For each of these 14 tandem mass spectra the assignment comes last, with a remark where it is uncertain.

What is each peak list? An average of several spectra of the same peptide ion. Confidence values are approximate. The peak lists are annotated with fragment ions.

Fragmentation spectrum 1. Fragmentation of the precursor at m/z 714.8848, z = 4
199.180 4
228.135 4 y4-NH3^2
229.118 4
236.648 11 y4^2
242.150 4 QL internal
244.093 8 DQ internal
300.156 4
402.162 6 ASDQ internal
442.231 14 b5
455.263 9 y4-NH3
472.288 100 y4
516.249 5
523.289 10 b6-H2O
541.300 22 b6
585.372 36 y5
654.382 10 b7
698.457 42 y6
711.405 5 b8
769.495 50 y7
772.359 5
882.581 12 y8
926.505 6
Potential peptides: {"SGSPLVIGLGMGEN[+0.9840]FIASDQLALLPVTR": "90%"}
PTMs: deamidation on N14 | Calculated monoisotopic mass: 2855.5103 Da | From protein: Glutamine--fructose-6-phosphate aminotransferase [isomerizing] (glmS, P17169) | Species: Escherichia coli | Residues the ladder does not order: S1-L5, L9-Q20, P25-R28

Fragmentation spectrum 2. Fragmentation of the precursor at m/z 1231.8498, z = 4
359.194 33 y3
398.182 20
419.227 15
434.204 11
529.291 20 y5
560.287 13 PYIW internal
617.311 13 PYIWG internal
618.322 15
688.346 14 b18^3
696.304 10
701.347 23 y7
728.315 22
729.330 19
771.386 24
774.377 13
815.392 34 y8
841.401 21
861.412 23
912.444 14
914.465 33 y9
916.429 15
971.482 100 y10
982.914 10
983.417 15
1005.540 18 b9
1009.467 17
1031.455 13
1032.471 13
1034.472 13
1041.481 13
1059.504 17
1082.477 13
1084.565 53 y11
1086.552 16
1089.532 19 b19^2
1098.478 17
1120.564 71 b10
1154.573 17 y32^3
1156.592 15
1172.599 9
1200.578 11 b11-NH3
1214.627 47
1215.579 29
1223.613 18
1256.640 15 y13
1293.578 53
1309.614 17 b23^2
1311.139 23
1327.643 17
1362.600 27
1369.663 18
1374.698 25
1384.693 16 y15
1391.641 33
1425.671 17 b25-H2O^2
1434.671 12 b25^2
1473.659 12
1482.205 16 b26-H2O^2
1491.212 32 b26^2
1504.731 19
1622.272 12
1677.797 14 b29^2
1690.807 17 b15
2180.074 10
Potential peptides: {"SKLTNFSNLDPDMLNKPFDPNNDYSIPYIWGATAIGVNGDAVDPK": "90%"}
PTMs: none | Calculated monoisotopic mass: 4923.3702 Da | From protein: Spermidine/putrescine-binding periplasmic protein (potD, P0AFK9) | Species: Escherichia coli | Residues the ladder does not order: S1-L9, P11-M13, L14-N15, K16-F18, P20-D23, Y24-S25, P27-I29, G31-A32, T33-A34, G39-D40, A41-V42, D43-K45

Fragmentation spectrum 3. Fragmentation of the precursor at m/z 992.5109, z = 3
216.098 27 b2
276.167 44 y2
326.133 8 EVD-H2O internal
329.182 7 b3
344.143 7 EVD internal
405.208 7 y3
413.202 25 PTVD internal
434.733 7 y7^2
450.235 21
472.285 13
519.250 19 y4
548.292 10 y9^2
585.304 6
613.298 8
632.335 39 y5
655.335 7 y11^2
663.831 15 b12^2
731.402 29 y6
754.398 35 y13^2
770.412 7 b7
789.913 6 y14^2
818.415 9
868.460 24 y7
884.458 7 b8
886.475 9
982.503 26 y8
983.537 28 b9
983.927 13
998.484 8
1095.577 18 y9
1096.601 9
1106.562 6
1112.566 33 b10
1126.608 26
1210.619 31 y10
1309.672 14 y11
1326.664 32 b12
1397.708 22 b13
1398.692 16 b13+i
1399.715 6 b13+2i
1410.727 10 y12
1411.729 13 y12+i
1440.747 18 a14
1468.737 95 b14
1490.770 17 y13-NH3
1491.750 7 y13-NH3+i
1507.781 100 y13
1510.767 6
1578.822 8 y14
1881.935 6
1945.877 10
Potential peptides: {"SQLGDRLNVEVDAAPTVDLNHVLNETR": "99%"}
PTMs: none | Calculated monoisotopic mass: 2974.5108 Da | Residues the ladder does not order: S1-Q2, G4-L7, V11-D12, T26-R27

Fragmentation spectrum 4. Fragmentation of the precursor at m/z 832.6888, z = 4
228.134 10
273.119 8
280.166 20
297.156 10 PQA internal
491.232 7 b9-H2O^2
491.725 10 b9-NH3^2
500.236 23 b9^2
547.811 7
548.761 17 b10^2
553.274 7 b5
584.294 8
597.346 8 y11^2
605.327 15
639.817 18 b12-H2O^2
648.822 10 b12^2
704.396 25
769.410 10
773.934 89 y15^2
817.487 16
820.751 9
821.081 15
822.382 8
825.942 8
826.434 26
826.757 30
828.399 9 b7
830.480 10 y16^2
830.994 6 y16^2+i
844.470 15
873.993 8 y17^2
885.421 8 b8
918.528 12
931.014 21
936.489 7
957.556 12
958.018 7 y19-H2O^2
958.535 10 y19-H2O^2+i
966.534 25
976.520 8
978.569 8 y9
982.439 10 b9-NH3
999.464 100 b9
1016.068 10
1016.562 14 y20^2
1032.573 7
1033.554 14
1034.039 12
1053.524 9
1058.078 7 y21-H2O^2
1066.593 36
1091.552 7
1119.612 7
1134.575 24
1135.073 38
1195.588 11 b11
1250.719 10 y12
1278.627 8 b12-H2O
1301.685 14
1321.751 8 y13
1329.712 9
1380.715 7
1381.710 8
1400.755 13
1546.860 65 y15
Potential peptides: {"SQTVHFQGNPVTVAN[+0.9840]SIPQAGSKAQTFTLVAK": "90%"}
PTMs: deamidation on N15 | Calculated monoisotopic mass: 3326.7259 Da | From protein: Thiol peroxidase (tpx, P0A862) | Species: Escherichia coli | Residues the ladder does not order: S1-H5, F6-Q7, V13-N15, P18-Q19, S22-K23, A24-K32

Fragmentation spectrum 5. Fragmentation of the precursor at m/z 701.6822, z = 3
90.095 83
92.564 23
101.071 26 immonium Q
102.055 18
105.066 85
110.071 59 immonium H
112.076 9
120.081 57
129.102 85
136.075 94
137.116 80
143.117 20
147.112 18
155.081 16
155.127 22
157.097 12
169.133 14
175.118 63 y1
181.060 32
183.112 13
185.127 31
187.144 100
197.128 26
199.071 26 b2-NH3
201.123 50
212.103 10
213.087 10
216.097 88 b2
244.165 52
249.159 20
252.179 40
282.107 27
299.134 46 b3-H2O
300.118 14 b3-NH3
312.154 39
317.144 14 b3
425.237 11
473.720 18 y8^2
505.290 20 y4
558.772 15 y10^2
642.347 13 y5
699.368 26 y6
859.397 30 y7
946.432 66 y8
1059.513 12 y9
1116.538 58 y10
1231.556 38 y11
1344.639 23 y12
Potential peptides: {"SQTIDLTLDGLSC[+57.0215]GHCVKR": "99%"}
PTMs: carbamidomethylation on C13 | Calculated monoisotopic mass: 2102.0249 Da | From protein: Copper-exporting P-type ATPase (copA, Q59385) | Species: Escherichia coli | Residues the ladder does not order: S1-Q2, I4-T7, C16-K18

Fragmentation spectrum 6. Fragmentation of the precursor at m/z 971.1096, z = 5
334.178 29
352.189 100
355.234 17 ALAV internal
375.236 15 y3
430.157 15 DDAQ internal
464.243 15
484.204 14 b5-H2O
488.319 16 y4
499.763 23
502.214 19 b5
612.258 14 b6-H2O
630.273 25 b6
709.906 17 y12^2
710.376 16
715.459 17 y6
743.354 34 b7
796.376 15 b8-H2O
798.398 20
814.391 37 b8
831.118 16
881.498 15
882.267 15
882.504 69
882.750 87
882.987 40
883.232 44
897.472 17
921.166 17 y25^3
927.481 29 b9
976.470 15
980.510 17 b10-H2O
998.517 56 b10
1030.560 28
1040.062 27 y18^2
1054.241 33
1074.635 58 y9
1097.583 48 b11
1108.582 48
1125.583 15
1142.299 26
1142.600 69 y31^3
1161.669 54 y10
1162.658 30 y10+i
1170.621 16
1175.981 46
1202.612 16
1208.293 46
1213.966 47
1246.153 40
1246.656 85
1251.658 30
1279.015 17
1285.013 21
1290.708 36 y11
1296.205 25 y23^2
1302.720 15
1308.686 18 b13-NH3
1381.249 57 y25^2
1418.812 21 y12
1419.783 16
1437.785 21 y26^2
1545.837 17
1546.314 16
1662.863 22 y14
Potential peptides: {"SLDDAQIALAVIN[+0.9840]TTYASQ[+0.9840]IGLTPAKDGIFVEDKESPYVNLIVTR": "99%"}
PTMs: deamidation on N13 and deamidation on Q19 | Calculated monoisotopic mass: 4850.5117 Da | From protein: D-methionine-binding lipoprotein MetQ (metQ, P28635) | Species: Escherichia coli | Residues the ladder does not order: S1-A5, I12-T14, T15-Q19, G21-L22, T23-D27, G28-V31, E32-D33, P37-V39, N40-L41, V43-R45

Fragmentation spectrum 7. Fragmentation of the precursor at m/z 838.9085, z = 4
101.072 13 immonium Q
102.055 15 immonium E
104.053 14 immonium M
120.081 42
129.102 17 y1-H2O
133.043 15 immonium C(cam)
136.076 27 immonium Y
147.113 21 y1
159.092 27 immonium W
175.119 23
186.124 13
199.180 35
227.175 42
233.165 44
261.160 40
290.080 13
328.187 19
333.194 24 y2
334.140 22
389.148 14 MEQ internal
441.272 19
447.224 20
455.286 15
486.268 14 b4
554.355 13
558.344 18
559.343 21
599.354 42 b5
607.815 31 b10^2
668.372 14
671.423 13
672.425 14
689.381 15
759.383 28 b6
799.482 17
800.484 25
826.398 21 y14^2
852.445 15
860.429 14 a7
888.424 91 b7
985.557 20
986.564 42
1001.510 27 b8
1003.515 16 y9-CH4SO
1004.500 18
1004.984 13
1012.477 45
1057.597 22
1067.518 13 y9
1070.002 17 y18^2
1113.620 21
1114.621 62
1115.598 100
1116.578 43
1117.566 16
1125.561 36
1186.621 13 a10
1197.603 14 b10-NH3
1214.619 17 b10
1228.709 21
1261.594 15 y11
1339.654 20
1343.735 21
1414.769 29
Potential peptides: {"RLDTLC[+57.0215]ELNVMEQVYNLGHSTIM[+15.9949]QSAWK": "90%"}
PTMs: carbamidomethylation on C6 and oxidation on M23 | Calculated monoisotopic mass: 3351.6050 Da | From protein: Carbonic anhydrase 2 (can, P61517) | Species: Escherichia coli | Residues the ladder does not order: R1-T4, N9-V10, M11-V14, Y15-L17, G18-H19, S20-A26

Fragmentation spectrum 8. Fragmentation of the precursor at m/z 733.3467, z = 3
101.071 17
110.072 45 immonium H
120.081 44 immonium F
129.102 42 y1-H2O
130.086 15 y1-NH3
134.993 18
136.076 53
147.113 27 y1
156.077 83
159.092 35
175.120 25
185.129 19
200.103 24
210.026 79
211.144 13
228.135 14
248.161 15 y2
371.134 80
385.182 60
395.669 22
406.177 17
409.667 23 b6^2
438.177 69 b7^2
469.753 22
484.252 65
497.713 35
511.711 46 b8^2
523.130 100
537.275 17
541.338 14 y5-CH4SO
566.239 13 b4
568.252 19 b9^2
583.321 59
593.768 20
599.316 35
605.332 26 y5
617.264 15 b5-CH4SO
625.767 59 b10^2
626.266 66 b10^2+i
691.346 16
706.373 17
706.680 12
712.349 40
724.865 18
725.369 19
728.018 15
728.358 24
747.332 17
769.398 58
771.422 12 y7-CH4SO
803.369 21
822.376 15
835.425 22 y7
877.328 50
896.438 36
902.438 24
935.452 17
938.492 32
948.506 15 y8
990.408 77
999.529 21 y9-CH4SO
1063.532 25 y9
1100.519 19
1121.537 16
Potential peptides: {"RFM[+15.9949]DDHGFLDIETPM[+15.9949]LTK": "99%"}
PTMs: oxidation on M3 and oxidation on M15 | Calculated monoisotopic mass: 2197.0184 Da | From protein: Aspartate--tRNA ligase (aspS, P21889) | Species: Escherichia coli | Residues the ladder does not order: R1-D4, D5-H6, E12-T13, P14-L16

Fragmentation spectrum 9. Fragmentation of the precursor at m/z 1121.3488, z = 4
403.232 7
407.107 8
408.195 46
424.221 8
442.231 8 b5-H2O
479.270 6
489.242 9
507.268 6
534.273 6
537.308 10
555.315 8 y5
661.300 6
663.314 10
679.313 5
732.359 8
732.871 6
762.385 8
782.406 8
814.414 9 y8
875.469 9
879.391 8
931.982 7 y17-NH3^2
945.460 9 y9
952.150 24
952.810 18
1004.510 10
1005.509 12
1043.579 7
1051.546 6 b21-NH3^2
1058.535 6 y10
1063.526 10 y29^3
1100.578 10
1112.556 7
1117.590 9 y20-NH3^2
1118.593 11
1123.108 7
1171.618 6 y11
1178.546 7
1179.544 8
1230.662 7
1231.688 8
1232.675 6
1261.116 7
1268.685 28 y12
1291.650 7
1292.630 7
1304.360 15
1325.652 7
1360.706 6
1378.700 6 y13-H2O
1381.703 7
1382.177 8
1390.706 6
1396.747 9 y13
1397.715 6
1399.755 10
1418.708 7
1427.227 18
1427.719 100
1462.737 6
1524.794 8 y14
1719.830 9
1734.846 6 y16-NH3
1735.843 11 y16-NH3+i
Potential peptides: {"SLASTLPVTTPILLIHN[+0.9840]GMGTIEELQNIQQPLLMGTTTHAAR": "50%", "SLASTLPVTTPILLIHNGMGTIEELQN[+0.9840]IQQPLLMGTTTHAAR": "5%"}
The site of the modification is ambiguous.

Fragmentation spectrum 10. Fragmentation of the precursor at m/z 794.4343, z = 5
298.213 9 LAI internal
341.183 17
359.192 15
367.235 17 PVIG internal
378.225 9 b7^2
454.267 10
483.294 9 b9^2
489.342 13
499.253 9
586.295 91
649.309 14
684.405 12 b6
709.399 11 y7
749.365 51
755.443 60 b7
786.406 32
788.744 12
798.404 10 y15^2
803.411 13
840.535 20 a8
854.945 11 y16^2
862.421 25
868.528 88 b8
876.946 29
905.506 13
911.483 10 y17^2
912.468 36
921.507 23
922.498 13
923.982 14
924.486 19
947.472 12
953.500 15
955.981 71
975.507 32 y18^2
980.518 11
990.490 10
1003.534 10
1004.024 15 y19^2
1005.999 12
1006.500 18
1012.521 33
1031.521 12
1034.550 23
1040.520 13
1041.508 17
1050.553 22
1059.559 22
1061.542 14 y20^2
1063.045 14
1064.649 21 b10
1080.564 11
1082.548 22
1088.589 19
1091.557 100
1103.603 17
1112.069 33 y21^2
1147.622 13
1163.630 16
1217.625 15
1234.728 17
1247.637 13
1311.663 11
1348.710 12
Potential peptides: {"RITEALAIPVIGIGAGNVTDGQILVM[+15.9949]HDAFGITGGHIPK": "90%"}
PTMs: oxidation on M26 | Calculated monoisotopic mass: 3967.1353 Da | From protein: 3-methyl-2-oxobutanoate hydroxymethyltransferase (panB, P31057) | Species: Escherichia coli | Residues the ladder does not order: R1-L6, I11-V18, V25-I32, T33-K39

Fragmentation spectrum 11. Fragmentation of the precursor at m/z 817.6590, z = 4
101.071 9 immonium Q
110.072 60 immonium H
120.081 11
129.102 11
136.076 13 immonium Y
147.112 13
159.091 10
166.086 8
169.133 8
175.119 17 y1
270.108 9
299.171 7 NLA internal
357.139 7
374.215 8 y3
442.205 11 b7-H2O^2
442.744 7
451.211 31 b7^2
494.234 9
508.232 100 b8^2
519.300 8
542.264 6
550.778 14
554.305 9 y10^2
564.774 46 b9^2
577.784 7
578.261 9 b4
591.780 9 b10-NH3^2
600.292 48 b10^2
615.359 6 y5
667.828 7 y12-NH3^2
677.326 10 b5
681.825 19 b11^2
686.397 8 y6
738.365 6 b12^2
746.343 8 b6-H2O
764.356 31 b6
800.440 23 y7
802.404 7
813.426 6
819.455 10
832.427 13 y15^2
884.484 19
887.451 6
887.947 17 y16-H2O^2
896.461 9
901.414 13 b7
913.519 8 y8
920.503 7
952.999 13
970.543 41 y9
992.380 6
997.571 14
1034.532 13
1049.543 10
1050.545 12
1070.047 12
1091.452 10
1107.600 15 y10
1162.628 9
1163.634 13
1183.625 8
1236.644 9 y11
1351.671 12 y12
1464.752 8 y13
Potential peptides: {"RYEEVSHNLAYIQ[+0.9840]AQLDEHGINAQIQAR": "40%", "RYEEVSHN[+0.9840]LAYIQAQLDEHGINAQIQAR": "40%", "RYEEVSHNLAYIQAQ[+0.9840]LDEHGINAQIQAR": "15%"}
The site of the modification is ambiguous.
From protein: Ribosomal RNA large subunit methyltransferase M (rlmM, P0ADR6) | Species: Escherichia coli

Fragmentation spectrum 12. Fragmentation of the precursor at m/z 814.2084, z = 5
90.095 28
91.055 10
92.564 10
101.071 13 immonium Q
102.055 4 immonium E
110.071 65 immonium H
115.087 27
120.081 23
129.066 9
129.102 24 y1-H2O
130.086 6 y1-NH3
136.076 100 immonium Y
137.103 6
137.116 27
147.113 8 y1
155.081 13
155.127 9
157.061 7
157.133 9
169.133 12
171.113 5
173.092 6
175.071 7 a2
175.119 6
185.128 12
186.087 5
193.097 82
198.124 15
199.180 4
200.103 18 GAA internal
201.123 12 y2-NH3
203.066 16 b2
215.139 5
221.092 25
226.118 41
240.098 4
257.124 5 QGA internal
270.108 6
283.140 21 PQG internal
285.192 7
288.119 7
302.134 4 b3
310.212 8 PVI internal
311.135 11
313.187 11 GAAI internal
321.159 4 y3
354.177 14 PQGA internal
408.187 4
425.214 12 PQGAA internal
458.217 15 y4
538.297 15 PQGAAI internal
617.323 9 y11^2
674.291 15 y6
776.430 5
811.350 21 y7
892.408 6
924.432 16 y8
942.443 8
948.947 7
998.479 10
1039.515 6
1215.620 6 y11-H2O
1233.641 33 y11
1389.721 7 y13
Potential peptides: {"SDVPQGAAILGAISGAHHVHQMAEHYGVPVILHTDHCAK": "90%"}
PTMs: none | Calculated monoisotopic mass: 4066.0054 Da | From protein: Fructose-bisphosphate aldolase class 2 (fbaA, P0AB71) | Species: Escherichia coli | Residues the ladder does not order: S1-D2, P4-Y26, G27-V28, P29-I31, T34-D35, C37-A38

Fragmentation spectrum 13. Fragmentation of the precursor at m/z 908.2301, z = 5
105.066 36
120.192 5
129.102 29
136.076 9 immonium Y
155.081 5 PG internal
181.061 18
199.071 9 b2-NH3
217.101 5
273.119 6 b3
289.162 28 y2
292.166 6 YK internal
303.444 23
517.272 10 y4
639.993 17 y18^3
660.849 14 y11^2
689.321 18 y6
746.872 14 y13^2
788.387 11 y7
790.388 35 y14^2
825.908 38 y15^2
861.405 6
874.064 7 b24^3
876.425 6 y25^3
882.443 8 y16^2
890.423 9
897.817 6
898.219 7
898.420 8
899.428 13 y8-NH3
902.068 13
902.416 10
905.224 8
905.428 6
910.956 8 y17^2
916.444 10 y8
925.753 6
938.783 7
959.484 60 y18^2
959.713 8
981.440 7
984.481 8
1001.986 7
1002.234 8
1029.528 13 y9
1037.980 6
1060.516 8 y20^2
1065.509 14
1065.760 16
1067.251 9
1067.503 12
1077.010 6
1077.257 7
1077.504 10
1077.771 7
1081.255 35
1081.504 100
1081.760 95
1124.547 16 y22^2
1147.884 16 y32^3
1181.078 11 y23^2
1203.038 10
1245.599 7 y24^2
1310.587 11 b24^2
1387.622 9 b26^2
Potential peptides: {"SQGNM[+15.9949]AVTYKPLSDSEWHELGASDPGLASGDYKLQVGDLDNR": "98%"}
PTMs: oxidation on M5 | Calculated monoisotopic mass: 4536.1140 Da | Residues the ladder does not order: S1-G3, N4-K10, P11-W17, G21-A22, S23-D24, G30-D31, Y32-K33, G37-D38, L39-D40, N41-R42

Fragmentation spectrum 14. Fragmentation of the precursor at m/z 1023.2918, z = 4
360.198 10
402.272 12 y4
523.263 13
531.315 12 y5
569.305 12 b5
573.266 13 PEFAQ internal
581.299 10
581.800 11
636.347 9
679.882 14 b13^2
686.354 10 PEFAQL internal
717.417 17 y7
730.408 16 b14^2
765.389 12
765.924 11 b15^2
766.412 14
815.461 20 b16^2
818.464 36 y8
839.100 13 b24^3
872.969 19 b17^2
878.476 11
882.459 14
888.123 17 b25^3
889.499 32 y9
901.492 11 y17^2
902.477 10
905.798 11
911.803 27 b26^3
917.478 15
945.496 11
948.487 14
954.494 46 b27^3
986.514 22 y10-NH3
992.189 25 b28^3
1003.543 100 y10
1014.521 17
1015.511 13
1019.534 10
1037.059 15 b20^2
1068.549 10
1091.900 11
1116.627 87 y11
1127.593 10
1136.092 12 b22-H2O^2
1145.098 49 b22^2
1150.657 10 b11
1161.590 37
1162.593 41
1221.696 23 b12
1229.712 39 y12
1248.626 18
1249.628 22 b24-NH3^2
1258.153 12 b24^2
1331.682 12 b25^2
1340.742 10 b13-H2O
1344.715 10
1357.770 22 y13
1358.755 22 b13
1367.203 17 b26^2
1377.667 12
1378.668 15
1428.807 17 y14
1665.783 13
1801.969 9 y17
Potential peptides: {"SIRPDIIVNAAAHTAVDKAESEPEFAQLINATSVEAIAK": "99%"}
PTMs: none | Calculated monoisotopic mass: 4089.1382 Da | From protein: dTDP-4-dehydrorhamnose reductase (rfbD, P37760) | Species: Escherichia coli | Residues the ladder does not order: S1-D5, I6-A11, K18-E20, S21-E22, P23-E24, S33-V34, A36-K39

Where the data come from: Source species: Escherichia coli. The peptide ions were fragmented by HCD.